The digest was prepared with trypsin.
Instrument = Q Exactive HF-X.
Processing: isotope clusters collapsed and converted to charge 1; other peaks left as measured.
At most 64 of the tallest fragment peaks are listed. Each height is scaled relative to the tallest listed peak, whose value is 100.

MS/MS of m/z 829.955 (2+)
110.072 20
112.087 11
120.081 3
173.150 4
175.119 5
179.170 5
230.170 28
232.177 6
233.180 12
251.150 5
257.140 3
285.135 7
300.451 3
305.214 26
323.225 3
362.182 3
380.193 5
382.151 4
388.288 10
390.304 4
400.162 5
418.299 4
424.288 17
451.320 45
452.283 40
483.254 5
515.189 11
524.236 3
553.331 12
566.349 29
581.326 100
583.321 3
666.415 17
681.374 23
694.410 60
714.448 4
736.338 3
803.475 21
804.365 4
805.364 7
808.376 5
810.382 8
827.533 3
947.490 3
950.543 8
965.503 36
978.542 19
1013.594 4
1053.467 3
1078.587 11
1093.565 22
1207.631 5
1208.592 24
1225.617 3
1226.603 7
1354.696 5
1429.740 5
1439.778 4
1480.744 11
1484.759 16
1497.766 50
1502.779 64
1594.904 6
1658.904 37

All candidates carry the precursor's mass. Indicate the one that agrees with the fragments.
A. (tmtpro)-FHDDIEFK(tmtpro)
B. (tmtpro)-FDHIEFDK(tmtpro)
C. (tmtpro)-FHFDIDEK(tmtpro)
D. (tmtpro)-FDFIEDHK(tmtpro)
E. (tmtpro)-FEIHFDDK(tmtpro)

E fits best. The b and y ion matches total 4 for A, 6 for B, 4 for C, 4 for D and 13 for E.

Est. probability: 0.99
Fragment ions:
- 451.320: y1
- 566.349: y2
- 681.374: y3
- 965.503: y5
- 483.254: y5++
- 1078.587: y6
- 1207.631: y7
- 452.283: b1
- 581.326: b2
- 694.410: b3
- 978.542: b5
- 1093.565: b6
- 1208.592: b7
- 947.490: y5-H2O
- 424.288: a1
- 553.331: a2
- 666.415: a3
- 950.543: a5
- 1658.904: parent
- 251.150: internal-IH
- 257.140: internal-HF-CO
- 285.135: internal-HF
- 362.182: internal-EIH-H2O
- 380.193: internal-EIH
- 400.162: internal-HFD
- 515.189: internal-HFDD
- 110.072: immonium H
- 120.081: immonium F
- 305.214: cleaved tag